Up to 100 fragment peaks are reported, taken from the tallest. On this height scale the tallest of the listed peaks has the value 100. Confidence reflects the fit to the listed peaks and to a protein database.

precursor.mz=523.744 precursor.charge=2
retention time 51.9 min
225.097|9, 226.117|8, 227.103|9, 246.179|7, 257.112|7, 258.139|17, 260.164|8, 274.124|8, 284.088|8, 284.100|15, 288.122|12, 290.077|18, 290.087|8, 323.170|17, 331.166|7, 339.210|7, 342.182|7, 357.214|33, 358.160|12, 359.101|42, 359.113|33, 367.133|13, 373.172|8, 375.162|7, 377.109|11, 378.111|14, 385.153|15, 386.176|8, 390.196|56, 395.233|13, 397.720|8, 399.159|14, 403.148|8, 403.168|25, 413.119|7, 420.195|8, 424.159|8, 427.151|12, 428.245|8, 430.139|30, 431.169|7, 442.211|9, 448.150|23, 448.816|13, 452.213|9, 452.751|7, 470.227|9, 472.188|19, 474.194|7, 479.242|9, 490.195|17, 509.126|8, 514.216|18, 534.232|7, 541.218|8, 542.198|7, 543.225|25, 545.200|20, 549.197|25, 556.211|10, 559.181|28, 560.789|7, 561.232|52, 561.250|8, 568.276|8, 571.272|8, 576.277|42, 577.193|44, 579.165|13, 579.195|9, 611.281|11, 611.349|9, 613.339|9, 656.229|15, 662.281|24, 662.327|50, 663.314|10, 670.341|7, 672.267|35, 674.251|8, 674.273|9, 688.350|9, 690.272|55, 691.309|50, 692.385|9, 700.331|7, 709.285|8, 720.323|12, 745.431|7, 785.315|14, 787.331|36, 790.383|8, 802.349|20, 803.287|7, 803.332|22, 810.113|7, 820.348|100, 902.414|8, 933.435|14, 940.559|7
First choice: LC(+57.02)ESAEPLQ, probability 99%
Mods: carbamidomethylation on C2
Chemical formula: C43H71N11O17S
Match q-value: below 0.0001
Protein: [Pyruvate dehydrogenase (acetyl-transferring)] kinase, mitochondrial (pkp1, Q9P6P9)
Location: 417-425
Organism: Schizosaccharomyces pombe
Observed mass: 1045.473 Da
Stretches of unproven order: L1-C2, L8-Q9
Peak identities:
b6 690.272
b5 561.232
b7 787.331
b6-H2O 672.267
y3 357.214
b5-H2O 543.225
b3 403.168
a6 662.281
C(+57.02)ESA internal 448.150
b4-H2O 472.188
b4 490.195
b3-H2O 385.153
ESA internal 288.122
b2 274.124
y2 260.164
Looks chimeric with: LIEDWNEK/2 at m/z 523.76, with y3 390.196, y4 576.277, y5 691.309, y6 820.348, y7 933.435

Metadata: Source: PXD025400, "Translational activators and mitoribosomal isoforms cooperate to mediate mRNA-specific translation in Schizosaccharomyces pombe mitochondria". The biological source of the sample is Schizosaccharomyces pombe 927. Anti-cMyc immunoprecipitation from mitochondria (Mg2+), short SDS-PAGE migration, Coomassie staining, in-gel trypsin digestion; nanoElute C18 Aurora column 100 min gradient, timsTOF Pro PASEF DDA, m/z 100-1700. Sample details: material: mitochondria; extract: anti-cMyc immunoprecipitate. Digestion was done with trypsin. Note that the instrument was timsTOF Pro.